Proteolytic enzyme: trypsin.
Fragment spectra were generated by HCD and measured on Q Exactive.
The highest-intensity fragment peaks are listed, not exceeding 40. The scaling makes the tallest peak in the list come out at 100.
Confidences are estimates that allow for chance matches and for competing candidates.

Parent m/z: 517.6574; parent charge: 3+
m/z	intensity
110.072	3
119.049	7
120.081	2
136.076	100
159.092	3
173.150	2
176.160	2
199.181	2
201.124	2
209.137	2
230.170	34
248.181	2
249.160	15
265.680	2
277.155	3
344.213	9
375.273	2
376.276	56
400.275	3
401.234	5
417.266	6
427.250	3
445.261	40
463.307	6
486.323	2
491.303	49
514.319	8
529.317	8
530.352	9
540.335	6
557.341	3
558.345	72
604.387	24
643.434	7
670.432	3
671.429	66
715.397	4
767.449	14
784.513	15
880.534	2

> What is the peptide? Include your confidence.
1. (+229.16)-NTLIIYLDK(+229.16) (prob. 0.99)

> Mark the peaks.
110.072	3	none
119.049	7	none
120.081	2	none
136.076	100	imm. Y
159.092	3	none
173.150	2	none
176.160	2	none
199.181	2	none
201.124	2	none
209.137	2	none
230.170	34	cleaved tag
248.181	2	none
249.160	15	int(IY-CO)
265.680	2	none
277.155	3	int(IY)
344.213	9	b1
375.273	2	none
376.276	56	y1
400.275	3	none
401.234	5	none
417.266	6	a2
427.250	3	b2-H2O
445.261	40	b2
463.307	6	none
486.323	2	none
491.303	49	y2
514.319	8	none
529.317	8	none
530.352	9	a3
540.335	6	b3-H2O
557.341	3	none
558.345	72	b3
604.387	24	y3
643.434	7	a4
670.432	3	none
671.429	66	b4
715.397	4	none
767.449	14	y4
784.513	15	b5
880.534	2	y5

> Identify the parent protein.
Complement C3 (C3, P01024), residues 1442 to 1450 (shared; other genes: 1).